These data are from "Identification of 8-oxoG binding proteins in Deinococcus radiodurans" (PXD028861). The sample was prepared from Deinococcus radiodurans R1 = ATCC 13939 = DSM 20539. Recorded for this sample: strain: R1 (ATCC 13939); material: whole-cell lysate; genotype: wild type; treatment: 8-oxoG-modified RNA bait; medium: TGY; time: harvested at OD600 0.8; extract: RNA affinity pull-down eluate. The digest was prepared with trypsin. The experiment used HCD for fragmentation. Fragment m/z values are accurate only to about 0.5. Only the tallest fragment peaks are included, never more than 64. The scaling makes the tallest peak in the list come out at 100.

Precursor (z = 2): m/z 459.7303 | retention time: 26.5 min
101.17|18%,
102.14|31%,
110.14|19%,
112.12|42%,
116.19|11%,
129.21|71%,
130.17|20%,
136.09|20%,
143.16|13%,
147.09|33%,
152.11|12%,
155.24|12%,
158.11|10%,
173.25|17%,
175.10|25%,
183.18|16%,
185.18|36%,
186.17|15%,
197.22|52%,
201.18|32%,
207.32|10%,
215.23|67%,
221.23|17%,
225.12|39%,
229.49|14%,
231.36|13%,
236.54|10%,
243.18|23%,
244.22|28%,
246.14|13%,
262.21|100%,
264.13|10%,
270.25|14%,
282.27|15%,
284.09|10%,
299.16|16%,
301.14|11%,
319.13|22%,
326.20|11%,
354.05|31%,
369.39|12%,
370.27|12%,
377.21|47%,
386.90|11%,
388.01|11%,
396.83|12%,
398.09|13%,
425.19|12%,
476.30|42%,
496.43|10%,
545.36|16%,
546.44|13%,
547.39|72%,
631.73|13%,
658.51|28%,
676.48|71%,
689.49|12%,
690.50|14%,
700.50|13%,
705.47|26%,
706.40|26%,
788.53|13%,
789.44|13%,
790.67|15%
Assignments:
| m/z | ion |
|---|---|
| 175.10 | y1 +R |
| 262.21 | y2 +S |
| 377.21 | y3 +D |
| 476.30 | y4 +V |
| 547.39 | y5 +A |
| 676.48 | y6 +E |
| 789.44 | y7 +L |
| 243.18 | b2 +EL |
| 158.11 | y1-NH3 |
| 244.22 | y2-H2O |
| 225.12 | b2-H2O |
| 425.19 | b4-H2O |
| 102.14 | a1 |
| 215.23 | a2 |
Match: ELEAVDSR (confidence 0.99)
Modifications: none
Chemical formula: C37H63N11O16
Theoretical neutral mass: 917.4454 Da
Matched intensity: 38%
Source protein: Single-stranded DNA-binding protein DdrB (ddrB, Q9RY80)